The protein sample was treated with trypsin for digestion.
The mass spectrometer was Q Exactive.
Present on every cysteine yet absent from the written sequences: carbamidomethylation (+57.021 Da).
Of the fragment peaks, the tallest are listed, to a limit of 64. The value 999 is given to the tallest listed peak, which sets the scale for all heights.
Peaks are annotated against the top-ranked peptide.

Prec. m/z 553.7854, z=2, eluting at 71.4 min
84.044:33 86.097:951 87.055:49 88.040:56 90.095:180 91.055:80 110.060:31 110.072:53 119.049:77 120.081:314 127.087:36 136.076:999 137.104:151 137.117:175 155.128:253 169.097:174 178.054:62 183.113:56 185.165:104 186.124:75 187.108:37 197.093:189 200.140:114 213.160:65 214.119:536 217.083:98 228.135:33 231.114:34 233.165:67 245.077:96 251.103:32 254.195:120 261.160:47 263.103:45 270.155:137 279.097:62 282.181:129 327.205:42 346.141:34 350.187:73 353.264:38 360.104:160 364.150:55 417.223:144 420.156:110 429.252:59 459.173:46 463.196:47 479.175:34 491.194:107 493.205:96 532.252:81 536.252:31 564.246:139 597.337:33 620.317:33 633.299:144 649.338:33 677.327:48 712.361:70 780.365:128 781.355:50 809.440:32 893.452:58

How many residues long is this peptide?
Length: 9 residues.

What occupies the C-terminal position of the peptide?
Lysine, symbol K.

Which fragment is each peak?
[(86.097, "imm L/I"), (214.119, "b2"), (120.081, "imm F"), (155.128, "y1"), (197.093, "b2-NH3"), (137.117, "y1-H2O"), (417.223, "y3"), (633.299, "y5"), (270.155, "y2"), (780.365, "y6"), (532.252, "y4"), (186.124, "a2"), (893.452, "y7"), (88.040, "imm D"), (364.150, "int. FTD"), (87.055, "imm N"), (327.205, "b3"), (346.141, "int. FTD-H2O")]

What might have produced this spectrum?
VNLFTDFDK(+8)
Posterior probability: 0.99

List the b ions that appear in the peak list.
b2 and b3.

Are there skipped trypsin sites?
No, none.

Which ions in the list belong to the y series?
y1, y2, y3, y4, y5, y6 and y7.

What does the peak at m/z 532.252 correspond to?
Ion y4 is the peak at m/z 532.252: the last 4 residues (DFDK), charge 1+.